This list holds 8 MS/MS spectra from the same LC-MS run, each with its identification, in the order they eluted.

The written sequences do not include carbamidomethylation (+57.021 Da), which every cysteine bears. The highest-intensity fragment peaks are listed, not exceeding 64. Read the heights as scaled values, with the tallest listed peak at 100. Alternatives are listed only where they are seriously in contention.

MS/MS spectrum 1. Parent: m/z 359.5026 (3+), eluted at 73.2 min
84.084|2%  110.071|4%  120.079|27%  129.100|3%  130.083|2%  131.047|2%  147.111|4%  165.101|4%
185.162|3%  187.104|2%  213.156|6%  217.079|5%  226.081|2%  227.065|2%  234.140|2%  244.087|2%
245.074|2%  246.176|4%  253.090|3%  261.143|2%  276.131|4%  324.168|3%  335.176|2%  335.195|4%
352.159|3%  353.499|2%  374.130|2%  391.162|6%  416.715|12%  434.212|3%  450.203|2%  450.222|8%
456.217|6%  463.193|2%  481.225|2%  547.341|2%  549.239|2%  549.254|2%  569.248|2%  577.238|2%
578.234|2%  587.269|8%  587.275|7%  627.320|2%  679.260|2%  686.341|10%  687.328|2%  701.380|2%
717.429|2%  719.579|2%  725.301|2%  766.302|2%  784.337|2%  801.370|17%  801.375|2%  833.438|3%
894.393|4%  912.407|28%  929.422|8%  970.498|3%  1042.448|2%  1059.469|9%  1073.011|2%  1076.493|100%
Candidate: FQDVHDTSK, very high, 99%
Share of listed intensity explained: 63% | Bond coverage: 8 of 8 | Precursor neutral mass: 1075.486 Da | Order taken from the database: none
Ion assignments:
84.084|2%[none]  110.071|4%[imm H]  120.079|27%[imm F]  129.100|3%[y1-H2O]  130.083|2%[y1-NH3]  131.047|2%[none]  147.111|4%[y1]  165.101|4%[none]
185.162|3%[none]  187.104|2%[none]  213.156|6%[none]  217.079|5%[none]  226.081|2%[none]  227.065|2%[none]  234.140|2%[y2]  244.087|2%[none]
245.074|2%[none]  246.176|4%[none]  253.090|3%[none]  261.143|2%[none]  276.131|4%[b2]  324.168|3%[none]  335.176|2%[none]  335.195|4%[y3]
352.159|3%[int(DVH)]  353.499|2%[prec-H2O^3]  374.130|2%[b3-NH3]  391.162|6%[b3]  416.715|12%[none]  434.212|3%[none]  450.203|2%[none]  450.222|8%[y4]
456.217|6%[y8-H2O^2]  463.193|2%[none]  481.225|2%[none]  547.341|2%[none]  549.239|2%[none]  549.254|2%[none]  569.248|2%[none]  577.238|2%[none]
578.234|2%[none]  587.269|8%[none]  587.275|7%[y5]  627.320|2%[none]  679.260|2%[none]  686.341|10%[y6]  687.328|2%[none]  701.380|2%[none]
717.429|2%[none]  719.579|2%[none]  725.301|2%[b6-NH3]  766.302|2%[none]  784.337|2%[y7-NH3]  801.370|17%[none]  801.375|2%[y7]  833.438|3%[none]
894.393|4%[none]  912.407|28%[y8-NH3]  929.422|8%[y8]  970.498|3%[none]  1042.448|2%[none]  1059.469|9%[none]  1073.011|2%[none]  1076.493|100%[prec]

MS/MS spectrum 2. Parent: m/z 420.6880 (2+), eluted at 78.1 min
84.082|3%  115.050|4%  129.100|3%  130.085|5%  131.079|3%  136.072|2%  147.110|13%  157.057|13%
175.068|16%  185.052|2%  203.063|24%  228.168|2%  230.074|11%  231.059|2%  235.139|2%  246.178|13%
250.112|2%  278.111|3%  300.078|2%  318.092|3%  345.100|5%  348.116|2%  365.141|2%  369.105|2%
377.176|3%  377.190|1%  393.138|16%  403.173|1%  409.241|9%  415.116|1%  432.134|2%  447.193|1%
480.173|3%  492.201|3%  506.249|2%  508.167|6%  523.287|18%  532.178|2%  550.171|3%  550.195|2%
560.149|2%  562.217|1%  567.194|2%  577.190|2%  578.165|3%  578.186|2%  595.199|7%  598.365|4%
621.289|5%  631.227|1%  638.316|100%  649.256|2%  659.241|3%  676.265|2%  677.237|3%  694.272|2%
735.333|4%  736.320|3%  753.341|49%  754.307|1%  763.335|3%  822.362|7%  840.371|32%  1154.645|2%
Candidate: SDDNYVK, very high, 99%
Share of listed intensity explained: 74% | Bond coverage: 6 of 6 | Precursor neutral mass: 839.361 Da | Order taken from the database: none
Ion assignments:
84.082|3%[imm K-NH3]  115.050|4%[none]  129.100|3%[none]  130.085|5%[y1-NH3]  131.079|3%[none]  136.072|2%[none]  147.110|13%[none]  157.057|13%[none]
175.068|16%[a2]  185.052|2%[none]  203.063|24%[b2]  228.168|2%[none]  230.074|11%[none]  231.059|2%[int(DD)]  235.139|2%[none]  246.178|13%[y2]
250.112|2%[none]  278.111|3%[none]  300.078|2%[b3-H2O]  318.092|3%[b3]  345.100|5%[none]  348.116|2%[none]  365.141|2%[none]  369.105|2%[none]
377.176|3%[y6^2]  377.190|1%[none]  393.138|16%[int(DNY)]  403.173|1%[none]  409.241|9%[y3]  415.116|1%[b4-NH3]  432.134|2%[b4]  447.193|1%[none]
480.173|3%[none]  492.201|3%[none]  506.249|2%[none]  508.167|6%[int(DDNY)]  523.287|18%[y4]  532.178|2%[none]  550.171|3%[none]  550.195|2%[none]
560.149|2%[none]  562.217|1%[none]  567.194|2%[none]  577.190|2%[b5-H2O]  578.165|3%[b5-NH3]  578.186|2%[none]  595.199|7%[b5]  598.365|4%[none]
621.289|5%[y5-NH3]  631.227|1%[none]  638.316|100%[y5]  649.256|2%[none]  659.241|3%[none]  676.265|2%[b6-H2O]  677.237|3%[b6-NH3]  694.272|2%[b6]
735.333|4%[y6-H2O]  736.320|3%[y6-NH3]  753.341|49%[y6]  754.307|1%[none]  763.335|3%[none]  822.362|7%[none]  840.371|32%[prec]  1154.645|2%[none]

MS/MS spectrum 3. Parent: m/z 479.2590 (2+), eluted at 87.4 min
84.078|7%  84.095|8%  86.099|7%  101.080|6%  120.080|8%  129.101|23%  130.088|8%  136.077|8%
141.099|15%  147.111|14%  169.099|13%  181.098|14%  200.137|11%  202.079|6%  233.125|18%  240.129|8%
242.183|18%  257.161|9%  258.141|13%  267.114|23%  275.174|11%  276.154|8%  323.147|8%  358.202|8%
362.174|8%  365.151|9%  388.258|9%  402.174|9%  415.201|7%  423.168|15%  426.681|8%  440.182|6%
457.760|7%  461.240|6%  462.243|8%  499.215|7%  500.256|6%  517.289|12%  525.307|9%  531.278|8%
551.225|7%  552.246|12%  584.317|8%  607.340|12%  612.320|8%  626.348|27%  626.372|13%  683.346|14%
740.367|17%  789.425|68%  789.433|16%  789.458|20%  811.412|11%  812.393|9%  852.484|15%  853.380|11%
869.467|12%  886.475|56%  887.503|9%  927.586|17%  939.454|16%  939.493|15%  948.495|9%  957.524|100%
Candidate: APYTHLQK, very high, 99%
Share of listed intensity explained: 36% | Bond coverage: 7 of 7 | Precursor neutral mass: 956.503 Da | Order taken from the database: none
Ion assignments:
84.078|7%[none]  84.095|8%[none]  86.099|7%[imm L/I]  101.080|6%[none]  120.080|8%[none]  129.101|23%[y1-H2O]  130.088|8%[y1-NH3]  136.077|8%[imm Y]
141.099|15%[none]  147.111|14%[y1]  169.099|13%[b2]  181.098|14%[none]  200.137|11%[none]  202.079|6%[none]  233.125|18%[none]  240.129|8%[none]
242.183|18%[none]  257.161|9%[y2-H2O]  258.141|13%[y2-NH3]  267.114|23%[none]  275.174|11%[y2]  276.154|8%[none]  323.147|8%[none]  358.202|8%[none]
362.174|8%[int(PYT)]  365.151|9%[none]  388.258|9%[y3]  402.174|9%[none]  415.201|7%[b4-H2O]  423.168|15%[none]  426.681|8%[none]  440.182|6%[none]
457.760|7%[none]  461.240|6%[none]  462.243|8%[none]  499.215|7%[none]  500.256|6%[none]  517.289|12%[none]  525.307|9%[y4]  531.278|8%[none]
551.225|7%[none]  552.246|12%[b5-H2O]  584.317|8%[none]  607.340|12%[none]  612.320|8%[none]  626.348|27%[none]  626.372|13%[y5]  683.346|14%[b6]
740.367|17%[none]  789.425|68%[y6]  789.433|16%[none]  789.458|20%[none]  811.412|11%[b7]  812.393|9%[none]  852.484|15%[none]  853.380|11%[none]
869.467|12%[y7-NH3]  886.475|56%[y7]  887.503|9%[none]  927.586|17%[none]  939.454|16%[none]  939.493|15%[none]  948.495|9%[none]  957.524|100%[none]

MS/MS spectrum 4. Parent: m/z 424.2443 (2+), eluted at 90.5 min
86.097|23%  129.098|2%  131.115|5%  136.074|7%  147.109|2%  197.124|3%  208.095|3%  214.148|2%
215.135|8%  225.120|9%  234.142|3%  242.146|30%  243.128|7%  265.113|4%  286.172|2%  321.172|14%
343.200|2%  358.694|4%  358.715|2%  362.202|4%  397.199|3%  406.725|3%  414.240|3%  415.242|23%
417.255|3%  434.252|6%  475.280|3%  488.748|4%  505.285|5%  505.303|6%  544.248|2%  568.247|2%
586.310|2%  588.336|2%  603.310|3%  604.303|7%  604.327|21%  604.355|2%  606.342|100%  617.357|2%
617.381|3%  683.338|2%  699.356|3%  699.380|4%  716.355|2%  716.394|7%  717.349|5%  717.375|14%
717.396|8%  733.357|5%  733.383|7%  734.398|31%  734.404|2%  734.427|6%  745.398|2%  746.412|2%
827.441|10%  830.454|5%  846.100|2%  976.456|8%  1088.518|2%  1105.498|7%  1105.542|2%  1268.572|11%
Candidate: IQTAISSK, very high, 99%
Share of listed intensity explained: 50% | Bond coverage: 6 of 7 | Precursor neutral mass: 846.474 Da | Order taken from the database: S7-K8
Ion assignments:
86.097|23%[imm L/I]  129.098|2%[none]  131.115|5%[none]  136.074|7%[none]  147.109|2%[none]  197.124|3%[none]  208.095|3%[none]  214.148|2%[none]
215.135|8%[none]  225.120|9%[b2-NH3]  234.142|3%[y2]  242.146|30%[b2]  243.128|7%[none]  265.113|4%[none]  286.172|2%[none]  321.172|14%[y3]
343.200|2%[b3]  358.694|4%[y7-H2O^2]  358.715|2%[none]  362.202|4%[none]  397.199|3%[none]  406.725|3%[none]  414.240|3%[b4]  415.242|23%[prec-H2O^2]
417.255|3%[none]  434.252|6%[none]  475.280|3%[none]  488.748|4%[none]  505.285|5%[none]  505.303|6%[y5]  544.248|2%[none]  568.247|2%[none]
586.310|2%[none]  588.336|2%[y6-H2O]  603.310|3%[none]  604.303|7%[none]  604.327|21%[none]  604.355|2%[none]  606.342|100%[y6]  617.357|2%[none]
617.381|3%[none]  683.338|2%[none]  699.356|3%[none]  699.380|4%[none]  716.355|2%[none]  716.394|7%[y7-H2O]  717.349|5%[none]  717.375|14%[y7-NH3]
717.396|8%[none]  733.357|5%[none]  733.383|7%[none]  734.398|31%[none]  734.404|2%[y7]  734.427|6%[none]  745.398|2%[none]  746.412|2%[none]
827.441|10%[none]  830.454|5%[none]  846.100|2%[none]  976.456|8%[none]  1088.518|2%[none]  1105.498|7%[none]  1105.542|2%[none]  1268.572|11%[none]

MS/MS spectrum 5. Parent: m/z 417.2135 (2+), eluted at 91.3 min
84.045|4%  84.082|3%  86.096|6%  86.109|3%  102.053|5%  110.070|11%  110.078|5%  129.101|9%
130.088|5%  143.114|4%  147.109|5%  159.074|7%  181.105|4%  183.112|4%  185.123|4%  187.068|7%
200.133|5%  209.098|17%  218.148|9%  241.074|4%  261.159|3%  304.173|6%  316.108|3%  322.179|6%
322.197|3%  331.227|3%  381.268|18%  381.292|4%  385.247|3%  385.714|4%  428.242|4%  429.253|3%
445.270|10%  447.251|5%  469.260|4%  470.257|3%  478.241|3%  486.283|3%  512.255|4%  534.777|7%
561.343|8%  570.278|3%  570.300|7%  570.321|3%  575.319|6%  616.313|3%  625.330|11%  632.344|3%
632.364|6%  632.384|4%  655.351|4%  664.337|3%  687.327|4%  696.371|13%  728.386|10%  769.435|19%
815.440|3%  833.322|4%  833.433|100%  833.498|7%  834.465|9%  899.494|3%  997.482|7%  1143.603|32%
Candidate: HAIFM(ox)AK, high, 90%
Share of listed intensity explained: 38% | Bond coverage: 6 of 6 | Precursor neutral mass: 832.412 Da | Order taken from the database: none
Ion assignments:
84.045|4%[none]  84.082|3%[imm K-NH3]  86.096|6%[imm L/I]  86.109|3%[none]  102.053|5%[none]  110.070|11%[imm H]  110.078|5%[none]  129.101|9%[y1-H2O]
130.088|5%[y1-NH3]  143.114|4%[none]  147.109|5%[none]  159.074|7%[none]  181.105|4%[a2]  183.112|4%[none]  185.123|4%[none]  187.068|7%[none]
200.133|5%[none]  209.098|17%[none]  218.148|9%[y2]  241.074|4%[none]  261.159|3%[none]  304.173|6%[b3-H2O]  316.108|3%[none]  322.179|6%[none]
322.197|3%[none]  331.227|3%[none]  381.268|18%[none]  381.292|4%[none]  385.247|3%[none]  385.714|4%[none]  428.242|4%[none]  429.253|3%[none]
445.270|10%[none]  447.251|5%[none]  469.260|4%[b4]  470.257|3%[none]  478.241|3%[none]  486.283|3%[none]  512.255|4%[y4]  534.777|7%[none]
561.343|8%[none]  570.278|3%[none]  570.300|7%[none]  570.321|3%[none]  575.319|6%[none]  616.313|3%[none]  625.330|11%[y5]  632.344|3%[none]
632.364|6%[none]  632.384|4%[none]  655.351|4%[none]  664.337|3%[none]  687.327|4%[b6]  696.371|13%[y6]  728.386|10%[none]  769.435|19%[none]
815.440|3%[none]  833.322|4%[none]  833.433|100%[prec]  833.498|7%[none]  834.465|9%[none]  899.494|3%[none]  997.482|7%[none]  1143.603|32%[none]

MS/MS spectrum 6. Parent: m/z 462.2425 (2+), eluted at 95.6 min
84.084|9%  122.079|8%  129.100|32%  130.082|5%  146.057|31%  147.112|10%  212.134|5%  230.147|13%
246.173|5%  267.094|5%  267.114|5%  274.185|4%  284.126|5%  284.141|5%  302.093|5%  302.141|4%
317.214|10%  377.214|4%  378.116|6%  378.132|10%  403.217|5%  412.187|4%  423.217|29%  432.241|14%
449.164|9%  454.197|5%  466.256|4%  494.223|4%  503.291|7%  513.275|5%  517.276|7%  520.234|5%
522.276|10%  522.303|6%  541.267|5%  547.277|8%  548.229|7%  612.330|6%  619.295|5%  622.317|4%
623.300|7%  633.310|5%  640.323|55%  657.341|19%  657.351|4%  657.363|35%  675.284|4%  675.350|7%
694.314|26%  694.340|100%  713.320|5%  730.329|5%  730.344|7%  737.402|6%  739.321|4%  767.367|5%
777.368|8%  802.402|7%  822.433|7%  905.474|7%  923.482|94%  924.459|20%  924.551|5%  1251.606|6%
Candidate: TKFDDAVK, very high, 99%
Share of listed intensity explained: 29% | Bond coverage: 6 of 7 | Precursor neutral mass: 922.470 Da | Order taken from the database: A6-V7
Ion assignments:
84.084|9%[none]  122.079|8%[none]  129.100|32%[y1-H2O]  130.082|5%[none]  146.057|31%[none]  147.112|10%[y1]  212.134|5%[b2-H2O]  230.147|13%[b2]
246.173|5%[none]  267.094|5%[none]  267.114|5%[none]  274.185|4%[none]  284.126|5%[none]  284.141|5%[none]  302.093|5%[int(DDA)]  302.141|4%[none]
317.214|10%[y3]  377.214|4%[b3]  378.116|6%[none]  378.132|10%[none]  403.217|5%[none]  412.187|4%[none]  423.217|29%[none]  432.241|14%[y4]
449.164|9%[int(FDDA)]  454.197|5%[none]  466.256|4%[none]  494.223|4%[none]  503.291|7%[none]  513.275|5%[none]  517.276|7%[none]  520.234|5%[none]
522.276|10%[none]  522.303|6%[none]  541.267|5%[none]  547.277|8%[y5]  548.229|7%[none]  612.330|6%[none]  619.295|5%[none]  622.317|4%[none]
623.300|7%[none]  633.310|5%[none]  640.323|55%[none]  657.341|19%[none]  657.351|4%[none]  657.363|35%[none]  675.284|4%[none]  675.350|7%[none]
694.314|26%[none]  694.340|100%[y6]  713.320|5%[none]  730.329|5%[none]  730.344|7%[none]  737.402|6%[none]  739.321|4%[none]  767.367|5%[none]
777.368|8%[b7]  802.402|7%[none]  822.433|7%[y7]  905.474|7%[none]  923.482|94%[none]  924.459|20%[none]  924.551|5%[none]  1251.606|6%[none]

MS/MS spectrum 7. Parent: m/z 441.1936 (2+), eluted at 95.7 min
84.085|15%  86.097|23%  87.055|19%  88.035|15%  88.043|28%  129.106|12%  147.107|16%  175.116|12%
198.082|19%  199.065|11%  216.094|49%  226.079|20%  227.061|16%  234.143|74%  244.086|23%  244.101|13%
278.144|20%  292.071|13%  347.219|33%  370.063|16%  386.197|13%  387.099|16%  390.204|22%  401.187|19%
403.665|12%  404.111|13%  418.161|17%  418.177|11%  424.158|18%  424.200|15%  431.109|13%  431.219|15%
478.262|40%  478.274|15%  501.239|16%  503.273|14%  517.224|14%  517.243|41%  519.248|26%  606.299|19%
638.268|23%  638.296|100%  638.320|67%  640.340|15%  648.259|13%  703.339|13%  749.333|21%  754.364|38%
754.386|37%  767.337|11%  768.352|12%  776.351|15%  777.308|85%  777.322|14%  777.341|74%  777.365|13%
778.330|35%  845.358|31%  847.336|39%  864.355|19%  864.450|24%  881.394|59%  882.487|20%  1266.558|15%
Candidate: NECMLSK, high, 95%
Share of listed intensity explained: 23% | Bond coverage: 4 of 6 | Precursor neutral mass: 880.373 Da | Order taken from the database: M4-L5, S6-K7
Ion assignments:
84.085|15%[none]  86.097|23%[imm L/I]  87.055|19%[a1]  88.035|15%[none]  88.043|28%[none]  129.106|12%[none]  147.107|16%[none]  175.116|12%[none]
198.082|19%[none]  199.065|11%[none]  216.094|49%[a2]  226.079|20%[b2-H2O]  227.061|16%[none]  234.143|74%[y2]  244.086|23%[none]  244.101|13%[none]
278.144|20%[none]  292.071|13%[none]  347.219|33%[none]  370.063|16%[none]  386.197|13%[none]  387.099|16%[b3-NH3]  390.204|22%[none]  401.187|19%[none]
403.665|12%[none]  404.111|13%[none]  418.161|17%[none]  418.177|11%[none]  424.158|18%[none]  424.200|15%[none]  431.109|13%[none]  431.219|15%[none]
478.262|40%[y4]  478.274|15%[none]  501.239|16%[none]  503.273|14%[none]  517.224|14%[none]  517.243|41%[none]  519.248|26%[none]  606.299|19%[none]
638.268|23%[none]  638.296|100%[y5]  638.320|67%[none]  640.340|15%[none]  648.259|13%[none]  703.339|13%[none]  749.333|21%[y6-H2O]  754.364|38%[none]
754.386|37%[none]  767.337|11%[y6]  768.352|12%[none]  776.351|15%[none]  777.308|85%[none]  777.322|14%[none]  777.341|74%[none]  777.365|13%[none]
778.330|35%[none]  845.358|31%[none]  847.336|39%[none]  864.355|19%[none]  864.450|24%[none]  881.394|59%[none]  882.487|20%[none]  1266.558|15%[none]

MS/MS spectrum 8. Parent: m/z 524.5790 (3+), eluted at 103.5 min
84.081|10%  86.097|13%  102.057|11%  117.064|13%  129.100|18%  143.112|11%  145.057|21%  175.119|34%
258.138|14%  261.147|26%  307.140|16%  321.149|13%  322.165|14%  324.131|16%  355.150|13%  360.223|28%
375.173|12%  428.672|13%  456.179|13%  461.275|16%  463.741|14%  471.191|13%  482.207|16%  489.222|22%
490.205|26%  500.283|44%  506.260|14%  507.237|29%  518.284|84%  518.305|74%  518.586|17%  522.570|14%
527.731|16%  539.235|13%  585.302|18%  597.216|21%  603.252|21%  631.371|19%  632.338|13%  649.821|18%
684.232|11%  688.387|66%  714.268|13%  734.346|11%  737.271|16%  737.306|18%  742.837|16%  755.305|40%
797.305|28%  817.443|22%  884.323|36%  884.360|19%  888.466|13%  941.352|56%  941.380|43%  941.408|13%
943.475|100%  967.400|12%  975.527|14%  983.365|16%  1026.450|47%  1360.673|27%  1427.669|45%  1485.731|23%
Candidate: NGEEHSTEGLGTVNK, high, 90%
Share of listed intensity explained: 32% | Bond coverage: 6 of 14 | Precursor neutral mass: 1570.715 Da | Order taken from the database: N1-T7, V13-K15
Ion assignments:
84.081|10%[imm K-NH3]  86.097|13%[imm L/I]  102.057|11%[none]  117.064|13%[none]  129.100|18%[none]  143.112|11%[none]  145.057|21%[none]  175.119|34%[none]
258.138|14%[none]  261.147|26%[none]  307.140|16%[none]  321.149|13%[none]  322.165|14%[none]  324.131|16%[none]  355.150|13%[none]  360.223|28%[y3]
375.173|12%[none]  428.672|13%[none]  456.179|13%[none]  461.275|16%[y4]  463.741|14%[none]  471.191|13%[b9^2]  482.207|16%[none]  489.222|22%[none]
490.205|26%[none]  500.283|44%[y5-H2O]  506.260|14%[none]  507.237|29%[none]  518.284|84%[y5]  518.305|74%[none]  518.586|17%[prec-H2O^3]  522.570|14%[none]
527.731|16%[b10^2]  539.235|13%[none]  585.302|18%[none]  597.216|21%[none]  603.252|21%[none]  631.371|19%[y6]  632.338|13%[none]  649.821|18%[none]
684.232|11%[none]  688.387|66%[y7]  714.268|13%[none]  734.346|11%[none]  737.271|16%[b7-H2O]  737.306|18%[none]  742.837|16%[none]  755.305|40%[b7]
797.305|28%[none]  817.443|22%[y8]  884.323|36%[b8]  884.360|19%[none]  888.466|13%[none]  941.352|56%[b9]  941.380|43%[none]  941.408|13%[none]
943.475|100%[none]  967.400|12%[none]  975.527|14%[none]  983.365|16%[none]  1026.450|47%[none]  1360.673|27%[none]  1427.669|45%[none]  1485.731|23%[none]

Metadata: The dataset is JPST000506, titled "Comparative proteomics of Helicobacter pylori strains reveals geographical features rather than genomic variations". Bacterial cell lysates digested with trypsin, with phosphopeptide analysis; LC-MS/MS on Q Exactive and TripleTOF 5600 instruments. Sample details: organism: Helicobacter pylori. Protease used: trypsin.